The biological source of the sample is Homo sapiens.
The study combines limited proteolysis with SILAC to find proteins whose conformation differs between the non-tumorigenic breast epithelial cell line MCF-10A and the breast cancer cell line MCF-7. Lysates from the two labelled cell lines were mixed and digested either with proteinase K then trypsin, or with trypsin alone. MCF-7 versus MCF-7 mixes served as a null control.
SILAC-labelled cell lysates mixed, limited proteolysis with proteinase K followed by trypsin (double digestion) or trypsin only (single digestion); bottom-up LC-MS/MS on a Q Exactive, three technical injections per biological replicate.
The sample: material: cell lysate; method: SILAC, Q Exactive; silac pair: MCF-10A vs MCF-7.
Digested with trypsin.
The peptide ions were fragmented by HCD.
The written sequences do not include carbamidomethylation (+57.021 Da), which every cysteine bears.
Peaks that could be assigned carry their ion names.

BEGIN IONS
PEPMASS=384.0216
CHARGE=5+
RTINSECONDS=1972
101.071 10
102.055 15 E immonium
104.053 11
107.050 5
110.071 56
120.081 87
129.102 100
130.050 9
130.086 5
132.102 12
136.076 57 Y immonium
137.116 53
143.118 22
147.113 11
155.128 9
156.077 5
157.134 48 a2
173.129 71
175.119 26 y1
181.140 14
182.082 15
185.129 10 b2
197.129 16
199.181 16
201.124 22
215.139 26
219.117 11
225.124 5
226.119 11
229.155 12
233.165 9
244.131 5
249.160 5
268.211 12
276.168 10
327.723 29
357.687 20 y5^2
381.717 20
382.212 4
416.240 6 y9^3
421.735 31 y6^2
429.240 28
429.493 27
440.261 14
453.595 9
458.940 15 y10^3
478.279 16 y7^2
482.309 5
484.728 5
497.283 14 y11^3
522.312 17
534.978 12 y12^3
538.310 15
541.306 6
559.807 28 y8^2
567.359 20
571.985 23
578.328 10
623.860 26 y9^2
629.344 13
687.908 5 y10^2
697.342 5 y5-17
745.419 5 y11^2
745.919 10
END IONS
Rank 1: AIELDKKYIKGYYRR (prob. 99%)
Modifications: none | Formula: C89H142N24O23 | Theoretical neutral mass: 1915.0680 Da | Mass error: +1.9 ppm | Intensity explained: 27% | Measured neutral mass: 1915.072 Da